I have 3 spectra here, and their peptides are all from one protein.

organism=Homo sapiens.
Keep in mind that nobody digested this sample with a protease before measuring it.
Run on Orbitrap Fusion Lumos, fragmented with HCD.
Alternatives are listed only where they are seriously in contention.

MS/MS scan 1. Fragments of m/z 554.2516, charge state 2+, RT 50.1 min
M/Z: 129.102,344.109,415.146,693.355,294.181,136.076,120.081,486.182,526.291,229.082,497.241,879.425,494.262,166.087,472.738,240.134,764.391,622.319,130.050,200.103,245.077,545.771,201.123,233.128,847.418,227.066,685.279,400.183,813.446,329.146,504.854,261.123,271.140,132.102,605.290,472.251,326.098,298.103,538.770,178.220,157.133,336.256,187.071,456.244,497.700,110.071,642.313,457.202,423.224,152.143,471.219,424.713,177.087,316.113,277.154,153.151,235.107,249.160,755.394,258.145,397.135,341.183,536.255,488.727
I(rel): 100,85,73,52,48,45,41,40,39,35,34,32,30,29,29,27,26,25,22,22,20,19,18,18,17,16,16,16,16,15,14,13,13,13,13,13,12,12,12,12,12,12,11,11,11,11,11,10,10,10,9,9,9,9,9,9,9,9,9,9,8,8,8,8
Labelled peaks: 166.087 is y1 +F; 294.181 is y2 +K; 423.224 is y3 +E; 494.262 is y4 +A; 622.319 is y5 +Q; 693.355 is y6 +A; 764.391 is y7 +A; 879.425 is y8 +D; 229.082 is b2 +(ac)-GE; 344.109 is b3 +D; 415.146 is b4 +A; 486.182 is b5 +A; 685.279 is b7 +QA; 277.154 is y2-NH3; 605.290 is y5-NH3; 326.098 is b3-H2O; 397.135 is b4-H2O; 316.113 is a3; 187.071 is internal DA; 200.103 is internal AQ; 227.066 is internal ED-H2O; 240.134 is internal EK-H2O; 245.077 is internal ED; 258.145 is internal EK; 271.140 is internal AAQ; 329.146 is internal QAE; 400.183 is internal AQAE; 120.081 is immonium F
Sequence: (ac)-GEDAAQAEKF
Estimated probability: 99%

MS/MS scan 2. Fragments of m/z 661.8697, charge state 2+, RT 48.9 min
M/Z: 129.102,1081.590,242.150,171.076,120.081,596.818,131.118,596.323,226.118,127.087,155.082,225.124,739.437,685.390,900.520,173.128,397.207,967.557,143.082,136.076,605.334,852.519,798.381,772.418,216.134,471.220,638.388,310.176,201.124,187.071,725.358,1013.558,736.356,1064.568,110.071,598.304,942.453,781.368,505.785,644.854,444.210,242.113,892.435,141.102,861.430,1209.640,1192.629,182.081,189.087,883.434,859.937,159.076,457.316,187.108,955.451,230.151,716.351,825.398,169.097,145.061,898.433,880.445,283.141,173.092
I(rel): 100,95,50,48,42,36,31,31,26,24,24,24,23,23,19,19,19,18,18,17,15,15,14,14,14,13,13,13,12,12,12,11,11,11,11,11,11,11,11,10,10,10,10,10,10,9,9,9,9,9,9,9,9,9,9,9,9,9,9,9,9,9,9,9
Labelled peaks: 182.081 is y1 +Y; 310.176 is y2 +K; 397.207 is y3 +S; 638.388 is y5 +KL; 739.437 is y6 +T; 852.519 is y7 +L; 967.557 is y8 +D; 1081.590 is y9 +N; 1209.640 is y10 +Q; 605.334 is y10^2; 242.150 is b2 +IQ; 471.220 is b4 +ND; 1013.558 is b9; 1064.568 is y9-NH3; 1192.629 is y10-NH3; 596.323 is y10-H2O^2; 596.818 is y10-NH3^2; 225.124 is b2-NH3; 444.210 is internal NDLT; 457.316 is internal KLSK; 136.076 is immonium Y
Sequence: IQNDLTKLSKY
Estimated probability: 99%

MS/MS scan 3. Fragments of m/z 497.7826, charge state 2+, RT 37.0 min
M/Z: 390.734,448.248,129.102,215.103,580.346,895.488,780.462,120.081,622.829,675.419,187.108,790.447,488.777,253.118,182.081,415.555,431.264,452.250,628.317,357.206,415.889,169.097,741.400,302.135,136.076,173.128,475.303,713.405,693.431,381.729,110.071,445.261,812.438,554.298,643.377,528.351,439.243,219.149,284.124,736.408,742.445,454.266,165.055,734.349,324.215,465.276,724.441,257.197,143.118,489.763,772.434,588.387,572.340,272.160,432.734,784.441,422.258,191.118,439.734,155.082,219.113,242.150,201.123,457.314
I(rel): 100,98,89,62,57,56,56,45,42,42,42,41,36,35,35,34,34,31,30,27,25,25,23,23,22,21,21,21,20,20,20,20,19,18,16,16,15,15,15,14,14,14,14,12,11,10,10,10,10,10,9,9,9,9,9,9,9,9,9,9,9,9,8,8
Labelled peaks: 253.118 is y2 +FS; 452.250 is y4 +KA; 580.346 is y5 +K; 693.431 is y6 +L; 780.462 is y7 +S; 390.734 is y7^2; 895.488 is y8 +D; 448.248 is y8^2; 215.103 is b2 +VD; 302.135 is b3 +S; 272.160 is b5^2 +LK; 742.445 is b7 +KA; 445.261 is b8^2 +F; 675.419 is y6-H2O; 381.729 is y7-H2O^2; 439.243 is y8-H2O^2; 439.734 is y8-NH3^2; 284.124 is b3-H2O; 724.441 is b7-H2O; 187.108 is a2; 488.777 is precursor-H2O^2; 173.128 is internal SL-CO; 191.118 is internal AF-CO; 201.123 is internal SL; 219.113 is internal AF; 257.197 is internal KK; 457.314 is internal SLKK; 475.303 is internal KKAF; 120.081 is immonium F
Sequence: VDSLKKAFS
Estimated probability: 99%

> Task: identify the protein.
Caveolae-associated protein 2 (CAVIN2, O95810).

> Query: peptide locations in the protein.
GEDAAQAEKF (2-11), IQNDLTKLSKY (93-103), VDSLKKAFS (239-247).

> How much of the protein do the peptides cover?
Of the 425 residues in the protein, the peptides cover 30, or 7%.